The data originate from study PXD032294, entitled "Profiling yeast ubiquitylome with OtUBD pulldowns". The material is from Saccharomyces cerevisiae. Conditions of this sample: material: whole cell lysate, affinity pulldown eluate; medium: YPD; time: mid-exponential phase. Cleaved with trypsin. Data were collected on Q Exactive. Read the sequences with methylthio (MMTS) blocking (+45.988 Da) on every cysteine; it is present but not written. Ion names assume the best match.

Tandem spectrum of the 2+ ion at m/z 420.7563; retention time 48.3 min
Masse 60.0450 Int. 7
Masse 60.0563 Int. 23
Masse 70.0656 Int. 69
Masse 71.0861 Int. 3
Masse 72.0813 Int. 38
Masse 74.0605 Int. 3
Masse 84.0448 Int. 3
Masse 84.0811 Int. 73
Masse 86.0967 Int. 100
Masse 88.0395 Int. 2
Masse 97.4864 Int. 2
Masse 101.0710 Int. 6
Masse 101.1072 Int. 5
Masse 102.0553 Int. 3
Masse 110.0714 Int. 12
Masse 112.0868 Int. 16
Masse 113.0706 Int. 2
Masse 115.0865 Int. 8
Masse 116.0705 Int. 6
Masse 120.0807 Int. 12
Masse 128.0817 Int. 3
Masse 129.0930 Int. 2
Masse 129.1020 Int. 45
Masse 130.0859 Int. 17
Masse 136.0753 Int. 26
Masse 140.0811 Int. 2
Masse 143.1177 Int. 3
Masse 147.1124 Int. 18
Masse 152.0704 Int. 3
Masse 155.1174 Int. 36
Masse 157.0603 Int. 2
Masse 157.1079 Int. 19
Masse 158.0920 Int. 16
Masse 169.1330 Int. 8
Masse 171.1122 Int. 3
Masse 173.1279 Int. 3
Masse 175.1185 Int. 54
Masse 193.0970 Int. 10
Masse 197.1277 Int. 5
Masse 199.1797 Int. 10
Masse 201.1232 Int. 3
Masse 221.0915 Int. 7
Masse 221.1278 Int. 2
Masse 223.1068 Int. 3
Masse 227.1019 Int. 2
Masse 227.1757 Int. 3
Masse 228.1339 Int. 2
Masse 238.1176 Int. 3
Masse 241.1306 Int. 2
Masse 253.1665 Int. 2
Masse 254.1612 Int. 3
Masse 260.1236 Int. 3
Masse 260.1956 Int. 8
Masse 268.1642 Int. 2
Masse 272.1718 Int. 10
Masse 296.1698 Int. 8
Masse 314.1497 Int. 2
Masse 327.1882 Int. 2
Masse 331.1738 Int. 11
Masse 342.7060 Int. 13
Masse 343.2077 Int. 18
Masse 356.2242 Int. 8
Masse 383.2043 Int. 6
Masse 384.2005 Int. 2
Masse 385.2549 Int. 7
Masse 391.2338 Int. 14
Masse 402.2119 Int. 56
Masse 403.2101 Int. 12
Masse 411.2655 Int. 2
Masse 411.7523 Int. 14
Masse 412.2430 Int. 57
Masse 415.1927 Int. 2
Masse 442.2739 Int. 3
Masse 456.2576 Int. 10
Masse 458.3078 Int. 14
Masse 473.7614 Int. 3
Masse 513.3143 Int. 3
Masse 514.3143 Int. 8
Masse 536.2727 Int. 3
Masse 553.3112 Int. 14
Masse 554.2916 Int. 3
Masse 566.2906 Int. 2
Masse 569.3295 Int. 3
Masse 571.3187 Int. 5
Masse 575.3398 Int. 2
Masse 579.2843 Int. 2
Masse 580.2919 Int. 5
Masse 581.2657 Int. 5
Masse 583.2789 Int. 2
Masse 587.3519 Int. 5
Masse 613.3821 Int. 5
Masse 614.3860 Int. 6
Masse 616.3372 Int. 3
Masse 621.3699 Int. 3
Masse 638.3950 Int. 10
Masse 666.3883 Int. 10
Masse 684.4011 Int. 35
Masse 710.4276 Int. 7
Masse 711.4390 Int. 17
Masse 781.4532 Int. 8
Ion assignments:
y(1) +R	175.1185
y(4) +LGL	458.3078
y(5) +E	587.3519
y(6) +P	684.4011
y(6)(2+)	342.7060
b(2) +RP	254.1612
b(3) +E	383.2043
b(5) +LG	553.3112
b(6) +L	666.3883
y(1)-H2O	157.1079
y(1)-NH3	158.0920
a(6)	638.3950
prec-H2O(2+)	411.7523
prec-NH3(2+)	412.2430
immonium P	70.0656
immonium E-H2O	84.0448
immonium L/I	86.0967
immonium E	102.0553
immonium R-NH3	112.0868
Proposed sequence: RPELGLR
Conf.: very strong, 98%
Modified residues: none
Monoisotopic mass: 839.4977 Da
Precursor mass error: +0.4 ppm
Bonds covered: 5 of 6
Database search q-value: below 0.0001
Species: Saccharomyces cerevisiae